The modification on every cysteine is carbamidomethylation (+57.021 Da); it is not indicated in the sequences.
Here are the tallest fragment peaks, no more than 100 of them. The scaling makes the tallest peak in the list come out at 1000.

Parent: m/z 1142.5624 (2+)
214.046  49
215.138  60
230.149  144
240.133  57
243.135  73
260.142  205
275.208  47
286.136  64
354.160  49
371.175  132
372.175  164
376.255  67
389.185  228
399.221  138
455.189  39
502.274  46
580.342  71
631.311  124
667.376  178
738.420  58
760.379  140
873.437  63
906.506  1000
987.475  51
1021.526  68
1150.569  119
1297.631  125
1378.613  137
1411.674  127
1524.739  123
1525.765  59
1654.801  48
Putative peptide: MKELEELNFEDPAASGFTKK [secure, 99%]
Modifications: none
Molecular formula: C101H158N24O34S
Error: +0.4 ppm
Share of listed intensity explained: 82%
Bond coverage: 14 of 19
Order not shown by the fragments: M1-K2, E6-L7, P12-A13, G16-F17
Marked peaks:
ion	m/z
y2	275.208
y3	376.255
y5	580.342
y6	667.376
y7	738.420
y9	906.506
y10	1021.526
y11	1150.569
y12	1297.631
y13	1411.674
b2	260.142
b3	389.185
b4	502.274
b5	631.311
b7	873.437
b8	987.475
b11	1378.613
b3-H2O	371.175
EL-CO internal	215.138
TK internal	230.149
PAA internal	240.133
EL internal	243.135
ELE internal	372.175

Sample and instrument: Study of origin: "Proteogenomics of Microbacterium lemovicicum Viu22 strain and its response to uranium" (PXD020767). The sample analysed here came from Microbacterium sp. LEw-1055. Sample conditions: strain: Viu22. Peptides were generated by digestion with trypsin. Instrument of acquisition: Q Exactive HF.